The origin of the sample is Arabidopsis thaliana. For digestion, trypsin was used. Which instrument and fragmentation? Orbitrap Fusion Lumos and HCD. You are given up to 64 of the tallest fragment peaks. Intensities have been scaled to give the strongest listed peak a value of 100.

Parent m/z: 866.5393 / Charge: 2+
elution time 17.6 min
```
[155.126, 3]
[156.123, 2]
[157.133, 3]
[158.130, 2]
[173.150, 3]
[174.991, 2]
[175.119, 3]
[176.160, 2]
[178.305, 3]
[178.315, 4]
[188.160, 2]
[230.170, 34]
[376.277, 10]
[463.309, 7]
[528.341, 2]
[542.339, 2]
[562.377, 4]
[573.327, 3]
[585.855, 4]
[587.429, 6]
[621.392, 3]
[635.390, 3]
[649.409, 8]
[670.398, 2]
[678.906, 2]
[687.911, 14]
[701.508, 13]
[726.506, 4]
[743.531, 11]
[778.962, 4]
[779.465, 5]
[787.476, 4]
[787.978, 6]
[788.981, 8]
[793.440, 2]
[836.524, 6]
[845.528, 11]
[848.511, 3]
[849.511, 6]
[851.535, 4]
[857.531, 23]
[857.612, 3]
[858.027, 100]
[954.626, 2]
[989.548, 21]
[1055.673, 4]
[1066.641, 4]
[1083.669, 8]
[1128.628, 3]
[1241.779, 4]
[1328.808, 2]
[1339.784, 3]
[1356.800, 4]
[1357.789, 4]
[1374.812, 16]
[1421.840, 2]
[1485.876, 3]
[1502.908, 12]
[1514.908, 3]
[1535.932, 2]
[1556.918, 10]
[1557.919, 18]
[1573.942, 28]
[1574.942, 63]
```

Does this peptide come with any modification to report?
Affirmative: a TMT 6/10/11-plex tag on the N-terminus, a TMT 6/10/11-plex tag on K1 and a TMT 6/10/11-plex tag on K9.

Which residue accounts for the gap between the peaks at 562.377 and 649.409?
The two peaks differ by 87.032; this matches serine (S), residue mass 87.032.

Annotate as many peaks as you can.
y1 +K[TMT6plex] (376.28); y2 +S (463.31); y3 +V (562.38); y4 +S (649.41); y7 +PNE (989.55); y8++ +R (573.33); b1 +[TMT6plex]-K[TMT6plex] (587.43); b2 +R (743.53); b4 +PN (954.63); b5 +E (1083.67); b5++ (542.34); b6++ +S (585.86); b7++ +V (635.39); b8 +S (1356.80); b8++ (678.91); y8-NH3 (1128.63); b2-NH3 (726.51); b5-NH3 (1066.64); b8-NH3 (1339.78); b8-NH3++ (670.40); a5 (1055.67); a8 (1328.81); precursor-H2O++ (857.53); precursor-NH3++ (858.03); tag ion (230.17)

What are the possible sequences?
  [TMT6plex]-K[TMT6plex]RPNESVSK[TMT6plex], 0.99

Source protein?
Histone deacetylase HDT2 (HDT2, Q56WH4), residues 209 to 217; it is shared, with other genes numbering 3.

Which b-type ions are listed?
b1, b2, b4, b5, b6, b7 and b8.

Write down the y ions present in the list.
y1, y2, y3, y4, y7 and y8.